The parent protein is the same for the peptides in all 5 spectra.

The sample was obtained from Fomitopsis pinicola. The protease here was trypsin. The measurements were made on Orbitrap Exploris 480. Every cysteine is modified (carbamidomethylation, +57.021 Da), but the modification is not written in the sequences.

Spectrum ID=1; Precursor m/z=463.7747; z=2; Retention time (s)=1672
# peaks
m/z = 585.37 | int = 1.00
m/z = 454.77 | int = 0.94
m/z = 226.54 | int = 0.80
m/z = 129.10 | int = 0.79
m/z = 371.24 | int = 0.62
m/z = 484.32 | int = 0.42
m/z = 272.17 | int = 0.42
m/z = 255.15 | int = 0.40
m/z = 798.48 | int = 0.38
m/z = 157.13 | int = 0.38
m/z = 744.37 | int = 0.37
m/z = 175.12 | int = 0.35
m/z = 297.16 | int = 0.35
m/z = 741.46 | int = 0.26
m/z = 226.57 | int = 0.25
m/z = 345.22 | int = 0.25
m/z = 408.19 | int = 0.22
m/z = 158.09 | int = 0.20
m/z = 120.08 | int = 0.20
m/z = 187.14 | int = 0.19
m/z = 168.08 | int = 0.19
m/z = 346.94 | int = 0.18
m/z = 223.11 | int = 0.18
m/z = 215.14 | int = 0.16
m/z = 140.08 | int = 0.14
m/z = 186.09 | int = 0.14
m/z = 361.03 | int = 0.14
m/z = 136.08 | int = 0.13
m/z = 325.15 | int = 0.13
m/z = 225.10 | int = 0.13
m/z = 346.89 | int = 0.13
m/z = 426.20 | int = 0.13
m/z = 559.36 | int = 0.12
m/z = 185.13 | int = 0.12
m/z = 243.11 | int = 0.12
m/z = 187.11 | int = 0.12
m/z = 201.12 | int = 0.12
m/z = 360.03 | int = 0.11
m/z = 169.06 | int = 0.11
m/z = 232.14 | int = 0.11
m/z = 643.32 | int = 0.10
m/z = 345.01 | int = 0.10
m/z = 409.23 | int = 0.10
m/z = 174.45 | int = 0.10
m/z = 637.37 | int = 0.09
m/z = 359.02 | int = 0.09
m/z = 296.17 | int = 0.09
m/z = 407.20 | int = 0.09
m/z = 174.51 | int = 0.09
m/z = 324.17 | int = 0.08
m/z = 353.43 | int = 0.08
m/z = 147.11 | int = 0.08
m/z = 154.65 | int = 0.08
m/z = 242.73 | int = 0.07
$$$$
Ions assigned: 585.37: y5, 454.77: p-H2O^2, 371.24: y3, 484.32: y4, 272.17: y2, 255.15: y2-NH3, 798.48: y8, 175.12: y1, 741.46: y7, 158.09: a2, 187.14: internal TI-CO, 168.08: b2-H2O, 215.14: internal TI, 186.09: b2, 325.15: b4-NH3, 225.10: b3-H2O, 426.20: b5-NH3, 243.11: b3, 201.12: internal VT, 169.06: b2-NH3, 637.37: b7-H2O, 324.17: b4-H2O
Putative peptide: QGGVTIVPR
Reliability: 0.99

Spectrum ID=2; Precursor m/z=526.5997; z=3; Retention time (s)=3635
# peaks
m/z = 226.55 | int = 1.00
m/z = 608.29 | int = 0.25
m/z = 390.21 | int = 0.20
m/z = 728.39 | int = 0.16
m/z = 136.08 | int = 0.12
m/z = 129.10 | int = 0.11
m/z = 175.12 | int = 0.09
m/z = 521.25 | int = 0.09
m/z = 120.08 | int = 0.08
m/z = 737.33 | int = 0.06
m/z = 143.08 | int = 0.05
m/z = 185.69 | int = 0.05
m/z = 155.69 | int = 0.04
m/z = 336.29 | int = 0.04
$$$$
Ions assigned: 608.29: y5, 390.21: y3, 728.39: b6, 175.12: y1, 521.25: y4, 737.33: y6
Putative peptide: KELIEDLESMSQR
Reliability: 0.99

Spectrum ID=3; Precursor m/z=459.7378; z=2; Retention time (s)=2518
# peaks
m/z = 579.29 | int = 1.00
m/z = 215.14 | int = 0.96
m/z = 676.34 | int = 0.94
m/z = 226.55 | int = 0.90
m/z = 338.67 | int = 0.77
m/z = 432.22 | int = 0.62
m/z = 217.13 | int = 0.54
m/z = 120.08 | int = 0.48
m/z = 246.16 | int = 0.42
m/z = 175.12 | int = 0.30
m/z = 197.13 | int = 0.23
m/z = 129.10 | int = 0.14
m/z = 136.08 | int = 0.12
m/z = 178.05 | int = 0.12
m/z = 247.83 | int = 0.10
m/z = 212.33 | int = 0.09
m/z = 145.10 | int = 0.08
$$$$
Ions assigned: 579.29: y5, 215.14: a2, 676.34: y6, 338.67: y6^2, 432.22: y4, 120.08: imm F, 246.16: y2, 175.12: y1
Putative peptide: ELPFGEAR
Reliability: 0.99

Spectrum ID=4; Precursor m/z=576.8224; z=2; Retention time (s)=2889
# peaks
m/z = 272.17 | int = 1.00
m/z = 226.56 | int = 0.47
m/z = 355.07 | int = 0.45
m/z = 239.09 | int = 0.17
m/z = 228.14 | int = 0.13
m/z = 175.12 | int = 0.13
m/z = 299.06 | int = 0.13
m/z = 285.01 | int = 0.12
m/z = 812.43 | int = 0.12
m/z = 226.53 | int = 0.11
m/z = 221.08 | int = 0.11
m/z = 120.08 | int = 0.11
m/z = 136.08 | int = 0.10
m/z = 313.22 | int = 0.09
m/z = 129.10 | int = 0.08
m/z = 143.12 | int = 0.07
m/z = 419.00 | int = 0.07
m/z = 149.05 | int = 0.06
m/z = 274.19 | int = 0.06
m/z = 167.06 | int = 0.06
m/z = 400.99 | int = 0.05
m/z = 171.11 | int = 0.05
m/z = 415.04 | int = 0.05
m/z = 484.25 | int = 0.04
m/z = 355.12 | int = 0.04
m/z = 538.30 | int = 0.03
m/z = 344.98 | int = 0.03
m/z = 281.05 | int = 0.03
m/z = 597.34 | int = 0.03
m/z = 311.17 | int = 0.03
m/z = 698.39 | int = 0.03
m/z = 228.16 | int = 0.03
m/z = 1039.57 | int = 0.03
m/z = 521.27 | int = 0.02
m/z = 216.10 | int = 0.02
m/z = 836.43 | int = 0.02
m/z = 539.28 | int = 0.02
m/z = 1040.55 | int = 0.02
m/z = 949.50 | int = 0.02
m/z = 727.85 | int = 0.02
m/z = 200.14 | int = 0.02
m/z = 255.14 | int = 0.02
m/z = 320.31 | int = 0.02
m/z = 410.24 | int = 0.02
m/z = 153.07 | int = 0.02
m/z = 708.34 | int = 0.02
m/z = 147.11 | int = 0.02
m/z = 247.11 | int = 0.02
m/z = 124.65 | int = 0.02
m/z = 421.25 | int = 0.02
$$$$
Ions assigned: 272.17: y2, 228.14: b3, 175.12: y1, 812.43: y7, 143.12: a2, 171.11: b2, 484.25: y4, 538.30: b6-H2O, 597.34: y5, 698.39: y6, 1039.57: y10, 539.28: b6-NH3, 200.14: a3, 255.14: y2-NH3
Putative peptide: LGGINTIPDPR
Reliability: 0.99

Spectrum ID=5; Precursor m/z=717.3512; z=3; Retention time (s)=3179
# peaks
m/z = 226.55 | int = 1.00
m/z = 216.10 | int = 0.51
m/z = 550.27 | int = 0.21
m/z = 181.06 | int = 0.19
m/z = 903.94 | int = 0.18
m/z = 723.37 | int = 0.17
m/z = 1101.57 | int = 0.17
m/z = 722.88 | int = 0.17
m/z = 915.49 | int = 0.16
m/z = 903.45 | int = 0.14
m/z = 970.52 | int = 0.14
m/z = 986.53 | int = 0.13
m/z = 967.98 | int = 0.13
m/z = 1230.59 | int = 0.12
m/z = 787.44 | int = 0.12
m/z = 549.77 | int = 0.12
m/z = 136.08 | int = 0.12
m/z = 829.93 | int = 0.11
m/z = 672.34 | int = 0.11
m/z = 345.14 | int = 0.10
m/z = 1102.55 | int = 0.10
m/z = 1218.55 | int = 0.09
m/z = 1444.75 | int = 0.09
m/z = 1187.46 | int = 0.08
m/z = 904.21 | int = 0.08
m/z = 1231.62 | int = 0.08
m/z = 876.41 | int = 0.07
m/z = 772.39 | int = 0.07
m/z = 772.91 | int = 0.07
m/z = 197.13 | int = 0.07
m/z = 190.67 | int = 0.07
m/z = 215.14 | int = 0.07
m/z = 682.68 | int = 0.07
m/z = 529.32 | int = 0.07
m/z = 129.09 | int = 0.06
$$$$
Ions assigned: 216.10: b2, 1101.57: y12, 722.88: y15^2, 915.49: y10, 903.45: y18^2, 986.53: y11, 967.98: y19^2, 1230.59: y13, 787.44: y8, 829.93: y17^2, 672.34: y14^2, 345.14: b3, 1444.75: y15
Putative peptide: SQEFDVTLEDAGASATGRAPK
Reliability: 0.99

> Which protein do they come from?
Argonaute-like protein (FOMPIDRAFT_1058570, S8FRA0, Fomitopsis schrenkii).

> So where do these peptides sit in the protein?
ELPFGEAR (137-144), SQEFDVTLEDAGASATGRAPK (145-165), QGGVTIVPR (463-471), LGGINTIPDPR (617-627), KELIEDLESMSQR (684-696).

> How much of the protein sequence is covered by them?
Sequence coverage: 62/913 residues, 7%.